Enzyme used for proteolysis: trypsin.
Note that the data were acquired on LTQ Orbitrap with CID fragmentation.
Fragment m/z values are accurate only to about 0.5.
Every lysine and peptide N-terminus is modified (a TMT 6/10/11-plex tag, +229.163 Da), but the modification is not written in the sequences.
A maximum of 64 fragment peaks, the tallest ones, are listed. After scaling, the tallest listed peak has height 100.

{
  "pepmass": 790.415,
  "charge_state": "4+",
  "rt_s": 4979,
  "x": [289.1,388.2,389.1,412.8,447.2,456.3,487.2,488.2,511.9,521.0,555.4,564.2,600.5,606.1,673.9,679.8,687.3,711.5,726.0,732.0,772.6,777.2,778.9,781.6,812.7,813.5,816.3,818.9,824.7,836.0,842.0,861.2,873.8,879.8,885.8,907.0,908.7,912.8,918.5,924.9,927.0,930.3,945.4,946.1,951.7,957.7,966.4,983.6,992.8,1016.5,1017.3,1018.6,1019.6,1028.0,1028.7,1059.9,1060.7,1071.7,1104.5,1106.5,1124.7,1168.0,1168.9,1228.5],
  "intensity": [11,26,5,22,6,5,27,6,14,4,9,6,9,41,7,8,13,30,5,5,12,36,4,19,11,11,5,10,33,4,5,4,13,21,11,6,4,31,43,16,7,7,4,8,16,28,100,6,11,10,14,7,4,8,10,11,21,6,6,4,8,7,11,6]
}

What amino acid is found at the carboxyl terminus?
It is arginine (R).

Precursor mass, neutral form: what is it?
The m/z less the proton mass (1.00728), all multiplied by 4, is 3157.631 Da.

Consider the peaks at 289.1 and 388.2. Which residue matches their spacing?
Observed 99.1, residue mass 99.1, matched to valine (V).

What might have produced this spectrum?
IDGPVISESTPIAETIMASSNESLVVNR
P(correct): 0.99
Competing matches: -

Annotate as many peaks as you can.
289.1 = y2 | 388.2 = y3 | 389.1 = y3 isotope | 412.8 = b6++ | 487.2 = y4 | 488.2 = y4 isotope | 600.5 = y5 | 687.3 = y6 | 711.5 = b5 | 927.0 = b16++ | 930.3 = y8 | 966.4 = y18++ | 983.6 = b17-H2O++ | 992.8 = b17++ | 1016.5 = y19++ | 1028.0 = b18++ | 1059.9 = y20++ | 1071.7 = b19++ | 1104.5 = y10 | 1124.7 = y21++ | 1168.0 = y22++ | 1228.5 = b10